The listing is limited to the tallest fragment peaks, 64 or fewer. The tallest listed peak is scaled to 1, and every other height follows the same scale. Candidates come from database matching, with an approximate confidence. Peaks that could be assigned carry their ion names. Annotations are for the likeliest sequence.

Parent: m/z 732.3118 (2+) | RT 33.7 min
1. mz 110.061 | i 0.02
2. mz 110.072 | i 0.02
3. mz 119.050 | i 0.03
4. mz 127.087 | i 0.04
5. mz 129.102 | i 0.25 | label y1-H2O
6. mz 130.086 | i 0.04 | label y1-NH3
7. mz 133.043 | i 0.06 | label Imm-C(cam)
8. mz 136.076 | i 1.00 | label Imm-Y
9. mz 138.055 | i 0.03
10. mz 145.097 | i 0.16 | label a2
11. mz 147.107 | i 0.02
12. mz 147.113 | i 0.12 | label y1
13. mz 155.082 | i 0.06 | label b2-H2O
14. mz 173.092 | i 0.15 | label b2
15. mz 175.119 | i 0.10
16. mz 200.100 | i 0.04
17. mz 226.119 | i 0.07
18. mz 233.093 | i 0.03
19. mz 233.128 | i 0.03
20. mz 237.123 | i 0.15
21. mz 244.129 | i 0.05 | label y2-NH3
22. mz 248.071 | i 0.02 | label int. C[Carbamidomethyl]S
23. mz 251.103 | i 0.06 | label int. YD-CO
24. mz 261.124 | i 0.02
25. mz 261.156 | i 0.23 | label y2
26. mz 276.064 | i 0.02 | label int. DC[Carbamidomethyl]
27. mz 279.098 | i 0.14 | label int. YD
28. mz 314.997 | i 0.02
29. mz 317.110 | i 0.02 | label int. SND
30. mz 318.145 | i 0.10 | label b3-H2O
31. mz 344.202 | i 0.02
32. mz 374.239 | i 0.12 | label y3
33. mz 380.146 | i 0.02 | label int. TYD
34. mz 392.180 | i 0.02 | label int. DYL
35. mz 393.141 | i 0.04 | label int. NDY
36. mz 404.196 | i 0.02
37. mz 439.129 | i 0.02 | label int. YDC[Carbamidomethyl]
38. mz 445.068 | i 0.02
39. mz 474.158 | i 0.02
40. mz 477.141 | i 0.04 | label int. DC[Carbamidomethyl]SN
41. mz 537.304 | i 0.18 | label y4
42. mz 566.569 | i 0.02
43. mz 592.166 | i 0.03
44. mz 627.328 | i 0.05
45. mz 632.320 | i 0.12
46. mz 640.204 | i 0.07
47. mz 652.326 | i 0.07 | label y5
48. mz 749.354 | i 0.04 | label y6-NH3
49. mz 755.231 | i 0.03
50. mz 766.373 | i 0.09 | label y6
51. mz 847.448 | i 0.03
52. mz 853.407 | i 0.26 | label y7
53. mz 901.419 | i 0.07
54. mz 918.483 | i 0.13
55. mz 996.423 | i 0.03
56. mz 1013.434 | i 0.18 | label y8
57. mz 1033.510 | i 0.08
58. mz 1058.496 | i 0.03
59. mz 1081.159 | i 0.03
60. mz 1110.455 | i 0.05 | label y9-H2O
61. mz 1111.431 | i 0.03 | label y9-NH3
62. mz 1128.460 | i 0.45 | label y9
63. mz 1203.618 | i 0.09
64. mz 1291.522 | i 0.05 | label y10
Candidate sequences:
  ATYDC[Carbamidomethyl]SNDYLNK - firm
Elemental formula: C61H90N16O24S
Precursor error: +3.8 ppm
Share of listed intensity explained: 73%
Bond coverage: 10 of 11
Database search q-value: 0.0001

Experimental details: Origin (species): Schistosoma mansoni. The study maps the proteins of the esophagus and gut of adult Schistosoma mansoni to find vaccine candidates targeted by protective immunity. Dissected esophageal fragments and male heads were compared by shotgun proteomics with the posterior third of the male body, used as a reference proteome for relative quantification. Sample conditions: material: esophageal fragment; time: adult, 45 days after mouse infection. The digestion used trypsin.